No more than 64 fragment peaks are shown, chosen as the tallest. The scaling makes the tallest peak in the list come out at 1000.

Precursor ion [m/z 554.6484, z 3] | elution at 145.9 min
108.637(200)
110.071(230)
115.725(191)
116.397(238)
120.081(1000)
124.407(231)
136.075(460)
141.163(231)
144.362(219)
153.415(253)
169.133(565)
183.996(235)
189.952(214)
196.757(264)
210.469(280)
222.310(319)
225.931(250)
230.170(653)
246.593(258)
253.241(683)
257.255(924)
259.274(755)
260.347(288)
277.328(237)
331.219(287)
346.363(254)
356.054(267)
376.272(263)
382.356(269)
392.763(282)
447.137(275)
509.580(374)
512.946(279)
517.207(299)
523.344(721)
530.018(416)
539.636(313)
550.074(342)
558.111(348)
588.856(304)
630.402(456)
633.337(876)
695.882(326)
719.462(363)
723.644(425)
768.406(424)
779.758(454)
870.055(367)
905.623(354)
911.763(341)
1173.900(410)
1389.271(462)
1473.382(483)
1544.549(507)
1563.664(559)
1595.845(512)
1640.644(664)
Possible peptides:
#1 (+229.16)-TQSSYFPVFK(+229.16)	0.98
PTMs: a TMT 6/10/11-plex tag on the N-terminus and a TMT 6/10/11-plex tag on K10
Molecular formula: C74[13C]8H122N14[15N]2O20
Share of listed intensity explained: 21%
Cleavages seen: 5 of 9
Neutral mass: 1660.923 Da
Order not shown by the fragments: Q2-S4, Y5-F6, P7-V8
Peak annotations: 120.08: imm. F | 633.34: b4+ | 523.34: y2+ | 230.17: intact tag | 136.08: imm. Y | 719.46: y4+ | 331.22: b1+ | 376.27: y1+

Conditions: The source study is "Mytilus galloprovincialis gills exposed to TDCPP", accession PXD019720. Sample origin: Mytilus galloprovincialis. Recorded for this sample: run type: fraction series; material: gills; mixed conditions: control, solvent control (acetone) and TDCPP 10 µg/L at 7 and 28 days; extract: high pH reversed-phase peptide fraction; fraction: fraction 7. enzyme=trypsin. Data acquired on LTQ Orbitrap Elite.